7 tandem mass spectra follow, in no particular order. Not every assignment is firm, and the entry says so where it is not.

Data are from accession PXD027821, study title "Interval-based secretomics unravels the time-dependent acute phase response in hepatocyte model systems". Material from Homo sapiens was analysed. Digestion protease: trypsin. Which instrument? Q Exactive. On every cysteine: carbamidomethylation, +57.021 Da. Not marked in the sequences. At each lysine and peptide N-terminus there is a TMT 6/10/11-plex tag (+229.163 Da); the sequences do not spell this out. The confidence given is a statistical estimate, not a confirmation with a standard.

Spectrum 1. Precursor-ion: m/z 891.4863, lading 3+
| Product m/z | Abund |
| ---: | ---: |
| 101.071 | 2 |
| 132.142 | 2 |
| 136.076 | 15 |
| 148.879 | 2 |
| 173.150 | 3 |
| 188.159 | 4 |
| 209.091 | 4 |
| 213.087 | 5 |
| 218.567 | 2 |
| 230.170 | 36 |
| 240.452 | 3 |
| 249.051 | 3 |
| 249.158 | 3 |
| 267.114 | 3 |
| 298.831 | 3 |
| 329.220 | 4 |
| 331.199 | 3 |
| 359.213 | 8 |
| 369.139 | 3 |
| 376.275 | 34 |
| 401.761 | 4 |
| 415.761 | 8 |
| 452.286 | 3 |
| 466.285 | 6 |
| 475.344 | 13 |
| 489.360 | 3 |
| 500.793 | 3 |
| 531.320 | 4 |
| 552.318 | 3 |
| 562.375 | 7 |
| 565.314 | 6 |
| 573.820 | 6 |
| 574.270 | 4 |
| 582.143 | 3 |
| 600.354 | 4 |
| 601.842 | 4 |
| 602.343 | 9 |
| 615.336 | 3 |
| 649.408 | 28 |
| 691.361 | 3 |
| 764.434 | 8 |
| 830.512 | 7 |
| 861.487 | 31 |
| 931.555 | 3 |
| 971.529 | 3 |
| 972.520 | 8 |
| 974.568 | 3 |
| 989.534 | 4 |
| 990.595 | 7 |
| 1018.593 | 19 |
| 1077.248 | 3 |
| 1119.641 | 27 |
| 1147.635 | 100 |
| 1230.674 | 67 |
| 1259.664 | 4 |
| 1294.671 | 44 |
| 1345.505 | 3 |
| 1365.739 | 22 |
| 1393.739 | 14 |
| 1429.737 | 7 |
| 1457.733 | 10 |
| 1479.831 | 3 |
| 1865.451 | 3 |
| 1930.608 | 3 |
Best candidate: KGGETSEM[+15.9949]YLIQPDSSVK (secure, 99%)
Precursor mass error: +0.9 ppm
Residues the ladder does not order: K1-E4, L10-Q12
Fragment annotation: 101.071 is imm Q | 136.076 is imm Y | 213.087 is PD internal | 230.170 is tag ion | 376.275 is y1 | 415.761 is b4^2 | 452.286 is LIQP internal | 466.285 is b5^2 | 475.344 is y2 | 500.793 is b6-H2O^2 | 562.375 is y3 | 565.314 is b7-H2O^2 | 649.408 is y4 | 764.434 is y5 | 830.512 is b4 | 861.487 is y6 | 931.555 is b5 | 971.529 is y7-H2O | 972.520 is y7-NH3 | 990.595 is a6 | 1018.593 is b6 | 1119.641 is a7 | 1147.635 is b7 | 1230.674 is b8-CH4SO | 1294.671 is b8 | 1393.739 is b9-CH4SO | 1429.737 is a9 | 1457.733 is b9

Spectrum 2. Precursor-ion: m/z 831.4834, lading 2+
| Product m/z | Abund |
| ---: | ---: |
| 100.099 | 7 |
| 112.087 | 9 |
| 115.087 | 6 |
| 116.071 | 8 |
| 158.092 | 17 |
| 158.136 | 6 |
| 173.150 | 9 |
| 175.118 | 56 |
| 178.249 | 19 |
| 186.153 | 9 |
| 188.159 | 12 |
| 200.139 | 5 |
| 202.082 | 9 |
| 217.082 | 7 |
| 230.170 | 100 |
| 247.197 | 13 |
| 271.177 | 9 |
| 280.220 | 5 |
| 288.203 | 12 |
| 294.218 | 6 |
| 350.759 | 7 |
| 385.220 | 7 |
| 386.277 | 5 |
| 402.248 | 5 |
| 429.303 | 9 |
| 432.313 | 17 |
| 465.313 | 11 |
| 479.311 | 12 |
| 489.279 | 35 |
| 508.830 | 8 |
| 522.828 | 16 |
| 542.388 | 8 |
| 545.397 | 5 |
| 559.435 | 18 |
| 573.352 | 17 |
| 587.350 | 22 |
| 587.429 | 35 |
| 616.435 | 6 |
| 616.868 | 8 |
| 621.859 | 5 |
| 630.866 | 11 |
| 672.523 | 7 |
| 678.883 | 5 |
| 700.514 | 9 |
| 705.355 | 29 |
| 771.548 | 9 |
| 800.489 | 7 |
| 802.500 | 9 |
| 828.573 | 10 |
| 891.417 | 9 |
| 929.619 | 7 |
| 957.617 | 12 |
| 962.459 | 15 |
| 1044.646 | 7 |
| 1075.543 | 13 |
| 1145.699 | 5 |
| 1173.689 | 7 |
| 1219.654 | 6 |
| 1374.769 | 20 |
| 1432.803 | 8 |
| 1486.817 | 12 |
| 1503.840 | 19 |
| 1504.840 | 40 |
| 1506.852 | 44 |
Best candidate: KLAGESESNLR (secure, 99%)
Precursor mass error: +0.5 ppm
Residues the ladder does not order: none
Fragment annotation: 112.087 is imm R-NH3 | 158.092 is y1-NH3 | 175.118 is y1 | 202.082 is SN internal | 217.082 is ES internal | 230.170 is tag ion | 271.177 is y2-NH3 | 288.203 is y2 | 385.220 is y3-NH3 | 402.248 is y3 | 479.311 is b5^2 | 489.279 is y4 | 522.828 is b6^2 | 559.435 is a1 | 587.350 is b7^2 | 587.429 is b1 | 621.859 is b8-H2O^2 | 630.866 is b8^2 | 672.523 is a2 | 678.883 is b9-H2O^2 | 700.514 is b2 | 705.355 is y6 | 771.548 is b3 | 828.573 is b4 | 891.417 is y8 | 929.619 is a5 | 957.617 is b5 | 962.459 is y9 | 1044.646 is b6 | 1075.543 is y10 | 1145.699 is a7 | 1173.689 is b7 | 1374.769 is b9

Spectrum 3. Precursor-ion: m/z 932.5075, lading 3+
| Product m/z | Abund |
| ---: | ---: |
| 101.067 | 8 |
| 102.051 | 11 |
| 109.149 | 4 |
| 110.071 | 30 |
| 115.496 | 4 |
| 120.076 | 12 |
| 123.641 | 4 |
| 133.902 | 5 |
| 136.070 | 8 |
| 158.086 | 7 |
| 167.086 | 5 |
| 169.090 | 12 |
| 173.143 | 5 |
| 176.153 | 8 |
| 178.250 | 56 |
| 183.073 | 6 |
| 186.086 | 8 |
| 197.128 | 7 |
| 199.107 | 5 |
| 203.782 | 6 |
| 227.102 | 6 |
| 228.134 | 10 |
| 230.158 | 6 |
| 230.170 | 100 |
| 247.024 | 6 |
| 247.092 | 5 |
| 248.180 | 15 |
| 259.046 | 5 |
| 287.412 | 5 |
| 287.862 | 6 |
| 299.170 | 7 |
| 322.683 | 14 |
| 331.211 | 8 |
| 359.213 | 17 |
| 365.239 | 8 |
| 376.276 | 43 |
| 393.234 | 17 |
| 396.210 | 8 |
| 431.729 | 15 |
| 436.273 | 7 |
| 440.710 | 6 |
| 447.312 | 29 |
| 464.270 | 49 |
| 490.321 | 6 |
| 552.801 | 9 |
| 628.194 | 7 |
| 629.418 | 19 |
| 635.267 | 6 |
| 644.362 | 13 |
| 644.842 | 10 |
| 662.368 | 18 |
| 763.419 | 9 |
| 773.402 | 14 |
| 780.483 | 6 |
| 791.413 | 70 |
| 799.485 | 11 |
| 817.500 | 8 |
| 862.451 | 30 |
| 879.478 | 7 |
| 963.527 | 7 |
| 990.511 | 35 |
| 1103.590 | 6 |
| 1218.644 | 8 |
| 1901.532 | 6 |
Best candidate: YAPTEAQLNAVDALIDSM[+15.9949]SLAK (probable, 90%)
Precursor mass error: +6.4 ppm
Residues the ladder does not order: P3-T4, N9-L20
Fragment annotation: 230.170 is tag ion | 299.170 is LNA internal | 365.239 is a1 | 376.276 is y1 | 393.234 is b1 | 436.273 is a2 | 447.312 is y2 | 464.270 is b2 | 629.418 is y4-H2O | 644.362 is b4-H2O | 662.368 is b4 | 763.419 is a5 | 773.402 is b5-H2O | 791.413 is b5 | 817.500 is y6-CH4SO | 862.451 is b6 | 990.511 is b7 | 1103.590 is b8

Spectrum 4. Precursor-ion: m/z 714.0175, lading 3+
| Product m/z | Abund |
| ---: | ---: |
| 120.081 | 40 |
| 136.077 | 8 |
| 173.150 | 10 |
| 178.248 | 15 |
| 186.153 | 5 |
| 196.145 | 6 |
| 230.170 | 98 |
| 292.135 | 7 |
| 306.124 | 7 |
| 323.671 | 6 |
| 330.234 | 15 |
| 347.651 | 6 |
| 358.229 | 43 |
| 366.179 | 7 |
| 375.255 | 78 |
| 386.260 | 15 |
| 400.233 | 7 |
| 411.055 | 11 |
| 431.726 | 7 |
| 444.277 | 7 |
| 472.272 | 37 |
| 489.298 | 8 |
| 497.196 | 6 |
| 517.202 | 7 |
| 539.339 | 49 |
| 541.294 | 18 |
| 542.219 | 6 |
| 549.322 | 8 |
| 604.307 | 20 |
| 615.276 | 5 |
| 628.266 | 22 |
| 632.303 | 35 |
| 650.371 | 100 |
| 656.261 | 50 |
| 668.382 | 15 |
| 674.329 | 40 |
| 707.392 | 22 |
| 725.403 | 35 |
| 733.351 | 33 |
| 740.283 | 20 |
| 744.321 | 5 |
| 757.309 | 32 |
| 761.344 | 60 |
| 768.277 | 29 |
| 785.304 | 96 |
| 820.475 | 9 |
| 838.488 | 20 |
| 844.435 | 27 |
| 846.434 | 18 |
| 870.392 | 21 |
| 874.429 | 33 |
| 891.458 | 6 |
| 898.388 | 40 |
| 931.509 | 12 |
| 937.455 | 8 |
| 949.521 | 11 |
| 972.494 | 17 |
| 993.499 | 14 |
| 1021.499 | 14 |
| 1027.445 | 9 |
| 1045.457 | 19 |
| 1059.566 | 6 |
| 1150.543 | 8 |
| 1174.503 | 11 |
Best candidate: QNCELFEQLGEYK, carrying an aluminium ion in place of three protons (+23.958 Da) at an undetermined site (probable, 90%)
Fragment annotation: 120.081 is imm F | 136.077 is imm Y | 230.170 is tag ion | 330.234 is a1 | 358.229 is b1 | 444.277 is a2 | 472.272 is b2 | 539.339 is y2 | 604.307 is a3 | 615.276 is b3-NH3 | 632.303 is b3 | 650.371 is y3-H2O | 668.382 is y3 | 707.392 is y4-H2O | 725.403 is y4 | 757.309 is a4 | 768.277 is b4-NH3 | 785.304 is b4 | 820.475 is y5-H2O | 838.488 is y5 | 870.392 is a5 | 898.388 is b5 | 949.521 is y6-NH3 | 1027.445 is b6-H2O | 1045.457 is b6 | 1174.503 is b7

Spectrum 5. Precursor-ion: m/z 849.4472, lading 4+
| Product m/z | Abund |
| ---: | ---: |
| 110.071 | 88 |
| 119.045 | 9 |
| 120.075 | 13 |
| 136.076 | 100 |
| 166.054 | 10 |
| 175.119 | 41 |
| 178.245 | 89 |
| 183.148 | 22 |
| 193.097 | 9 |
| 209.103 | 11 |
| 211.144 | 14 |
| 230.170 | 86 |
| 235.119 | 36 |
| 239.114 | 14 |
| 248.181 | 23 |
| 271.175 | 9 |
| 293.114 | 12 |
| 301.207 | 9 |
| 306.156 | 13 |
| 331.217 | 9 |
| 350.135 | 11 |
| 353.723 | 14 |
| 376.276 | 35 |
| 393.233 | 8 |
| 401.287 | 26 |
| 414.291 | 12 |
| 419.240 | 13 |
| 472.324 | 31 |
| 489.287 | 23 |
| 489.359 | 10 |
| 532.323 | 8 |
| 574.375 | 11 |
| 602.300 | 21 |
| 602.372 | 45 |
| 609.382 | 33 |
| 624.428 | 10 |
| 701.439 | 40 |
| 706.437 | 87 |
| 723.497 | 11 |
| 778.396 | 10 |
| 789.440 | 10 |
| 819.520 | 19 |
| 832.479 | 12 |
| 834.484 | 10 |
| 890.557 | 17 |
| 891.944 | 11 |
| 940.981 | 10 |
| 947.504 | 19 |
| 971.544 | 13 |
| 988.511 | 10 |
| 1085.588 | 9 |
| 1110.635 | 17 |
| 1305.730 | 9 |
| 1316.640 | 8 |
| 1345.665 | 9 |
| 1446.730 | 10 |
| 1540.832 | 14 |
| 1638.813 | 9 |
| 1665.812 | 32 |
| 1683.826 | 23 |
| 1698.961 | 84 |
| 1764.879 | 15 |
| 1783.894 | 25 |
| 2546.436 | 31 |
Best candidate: TTGIVMDSGD[-18.0106]GVTHTVPIYEGYALPHAILR (uncertain, 40%); else TTGIVMDS[-18.0106]GDGVTHTVPIYEGYALPHAILR (outside chance, 30%); else TTGIVMDSGDGVT[-18.0106]HTVPIYEGYALPHAILR (outside chance, 10%); else TTGIVMDSGDGVTHT[-18.0106]VPIYEGYALPHAILR (outside chance, 10%)
Fragment annotation (best match): 110.071 is imm H | 136.076 is imm Y | 175.119 is y1 | 183.148 is PI-CO internal | 209.103 is HA internal | 211.144 is PI internal | 230.170 is tag ion | 235.119 is PH internal | 239.114 is TH internal | 271.175 is y2-NH3 | 293.114 is YE internal | 306.156 is PHA internal | 331.217 is b1 | 350.135 is YEG internal | 353.723 is y6^2 | 401.287 is y3 | 419.240 is ALPH internal | 472.324 is y4 | 489.287 is b3 | 532.323 is PHAIL internal | 574.375 is a4 | 602.372 is b4 | 609.382 is y5 | 701.439 is b5 | 706.437 is y6 | 819.520 is y7 | 832.479 is b6 | 890.557 is y8 | 891.944 is b16^2 | 947.504 is b7 | 988.511 is y28^3 | 1110.635 is y10 | 1665.812 is b15-H2O | 1683.826 is b15 | 1764.879 is b16-H2O

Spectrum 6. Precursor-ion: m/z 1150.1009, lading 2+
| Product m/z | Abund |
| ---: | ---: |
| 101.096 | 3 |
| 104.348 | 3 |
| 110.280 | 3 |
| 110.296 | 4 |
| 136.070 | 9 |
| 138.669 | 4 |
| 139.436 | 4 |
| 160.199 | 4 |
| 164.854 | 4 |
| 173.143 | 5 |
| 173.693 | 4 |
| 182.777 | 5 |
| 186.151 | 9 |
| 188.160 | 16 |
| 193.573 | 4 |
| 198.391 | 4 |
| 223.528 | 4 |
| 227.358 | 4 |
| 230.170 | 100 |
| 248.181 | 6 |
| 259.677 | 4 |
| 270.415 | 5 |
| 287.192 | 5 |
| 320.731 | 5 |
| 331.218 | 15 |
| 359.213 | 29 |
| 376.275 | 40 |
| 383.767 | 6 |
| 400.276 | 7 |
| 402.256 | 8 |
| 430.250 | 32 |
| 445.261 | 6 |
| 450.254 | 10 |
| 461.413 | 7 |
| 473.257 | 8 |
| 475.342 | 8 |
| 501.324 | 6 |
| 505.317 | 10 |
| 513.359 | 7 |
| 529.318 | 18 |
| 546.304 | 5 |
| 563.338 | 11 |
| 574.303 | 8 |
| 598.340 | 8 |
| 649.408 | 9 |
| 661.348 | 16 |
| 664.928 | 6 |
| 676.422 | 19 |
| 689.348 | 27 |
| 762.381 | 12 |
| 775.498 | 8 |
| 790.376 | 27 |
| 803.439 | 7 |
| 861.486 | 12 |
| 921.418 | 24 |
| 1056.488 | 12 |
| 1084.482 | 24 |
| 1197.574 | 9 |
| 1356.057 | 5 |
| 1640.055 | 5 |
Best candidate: GGETSEMYLIQPDSSVK (secure, 99%)
Precursor mass error: +2.3 ppm
Residues the ladder does not order: G2-E3, S5-E6, I10-Q11, P12-D13
Fragment annotation: 230.170 is tag ion | 287.192 is b1 | 376.275 is y1 | 445.261 is a3 | 473.257 is b3 | 475.342 is y2 | 574.303 is b4 | 649.408 is y4 | 762.381 is a6 | 790.376 is b6 | 861.486 is y6 | 921.418 is b7 | 1056.488 is a8 | 1084.482 is b8 | 1197.574 is b9

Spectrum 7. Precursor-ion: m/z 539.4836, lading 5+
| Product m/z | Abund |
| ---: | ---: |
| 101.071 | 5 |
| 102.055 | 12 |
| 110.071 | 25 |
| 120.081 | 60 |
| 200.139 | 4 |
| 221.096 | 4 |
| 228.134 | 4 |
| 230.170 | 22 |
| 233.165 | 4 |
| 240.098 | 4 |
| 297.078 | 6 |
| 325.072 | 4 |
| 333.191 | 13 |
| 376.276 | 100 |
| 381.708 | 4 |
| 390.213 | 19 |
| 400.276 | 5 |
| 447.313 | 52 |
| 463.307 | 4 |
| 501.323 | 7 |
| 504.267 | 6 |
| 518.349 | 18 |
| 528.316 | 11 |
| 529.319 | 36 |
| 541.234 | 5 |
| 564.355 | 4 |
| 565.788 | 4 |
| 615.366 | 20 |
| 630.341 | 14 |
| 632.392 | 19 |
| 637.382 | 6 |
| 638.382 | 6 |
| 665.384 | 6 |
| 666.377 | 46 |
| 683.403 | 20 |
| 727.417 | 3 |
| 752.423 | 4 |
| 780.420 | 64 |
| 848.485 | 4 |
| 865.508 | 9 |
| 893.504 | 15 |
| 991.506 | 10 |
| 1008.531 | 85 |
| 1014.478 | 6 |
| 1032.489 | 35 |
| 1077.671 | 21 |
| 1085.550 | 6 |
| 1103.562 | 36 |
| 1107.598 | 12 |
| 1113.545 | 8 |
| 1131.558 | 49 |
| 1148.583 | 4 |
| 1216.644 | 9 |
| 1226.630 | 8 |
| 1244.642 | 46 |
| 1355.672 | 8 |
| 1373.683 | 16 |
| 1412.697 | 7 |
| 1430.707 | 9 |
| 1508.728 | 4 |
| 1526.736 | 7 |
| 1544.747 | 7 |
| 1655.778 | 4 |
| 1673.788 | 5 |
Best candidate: LGEHNIDVLEGNEQFINAAK with an aluminium ion in place of three protons (+23.958 Da); the site is not settled (probable, 90%)
Fragment annotation: 101.071 is imm Q | 102.055 is imm E | 110.071 is imm H | 120.081 is imm F | 200.139 is NI-CO internal | 228.134 is NI internal | 230.170 is tag ion | 376.276 is y1 | 381.708 is b5-H2O^2 | 400.276 is b2 | 447.313 is y2 | 501.323 is a3 | 518.349 is y3 | 529.319 is b3 | 615.366 is y4-NH3 | 632.392 is y4 | 638.382 is a4 | 666.377 is b4 | 752.423 is a5 | 780.420 is b5 | 865.508 is a6 | 893.504 is b6 | 1014.478 is b7-H2O | 1032.489 is b7 | 1103.562 is a8 | 1113.545 is b8-H2O | 1131.558 is b8 | 1216.644 is a9 | 1226.630 is b9-H2O | 1244.642 is b9 | 1355.672 is b10-H2O | 1373.683 is b10 | 1412.697 is b11-H2O | 1430.707 is b11 | 1526.736 is b12-H2O | 1544.747 is b12 | 1655.778 is b13-H2O | 1673.788 is b13